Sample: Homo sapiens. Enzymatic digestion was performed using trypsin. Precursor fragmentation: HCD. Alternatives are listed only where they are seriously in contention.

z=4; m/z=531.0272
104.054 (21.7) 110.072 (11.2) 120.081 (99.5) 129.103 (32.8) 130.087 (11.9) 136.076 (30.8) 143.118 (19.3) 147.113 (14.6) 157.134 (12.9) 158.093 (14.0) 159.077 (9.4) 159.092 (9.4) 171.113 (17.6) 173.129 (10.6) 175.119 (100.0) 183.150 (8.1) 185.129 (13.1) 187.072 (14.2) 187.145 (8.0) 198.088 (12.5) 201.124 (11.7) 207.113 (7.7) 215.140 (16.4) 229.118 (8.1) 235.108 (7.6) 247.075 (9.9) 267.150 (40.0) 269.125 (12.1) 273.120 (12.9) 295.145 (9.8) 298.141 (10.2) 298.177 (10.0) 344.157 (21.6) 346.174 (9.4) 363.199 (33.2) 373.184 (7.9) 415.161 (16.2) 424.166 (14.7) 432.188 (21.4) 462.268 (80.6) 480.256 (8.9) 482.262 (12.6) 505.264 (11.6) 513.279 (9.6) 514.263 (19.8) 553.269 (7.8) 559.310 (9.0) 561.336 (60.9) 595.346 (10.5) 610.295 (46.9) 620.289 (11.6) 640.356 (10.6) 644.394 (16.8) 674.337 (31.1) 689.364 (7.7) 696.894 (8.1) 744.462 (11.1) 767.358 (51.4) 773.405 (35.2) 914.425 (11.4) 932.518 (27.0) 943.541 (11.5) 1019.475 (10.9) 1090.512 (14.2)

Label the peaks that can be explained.
y1 (175.119); y4 (462.268); y5 (561.336); b7 (773.405); y3 (363.199); b6 (674.337); y9 (932.518); immonium M (104.054); b10 (1090.512); y1-NH3 (158.093); b9 (1019.475); y3-NH3 (346.174); b5 (559.310)

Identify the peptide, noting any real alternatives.
#1 KTESIDVMDAVGSNIVVSTR | 99%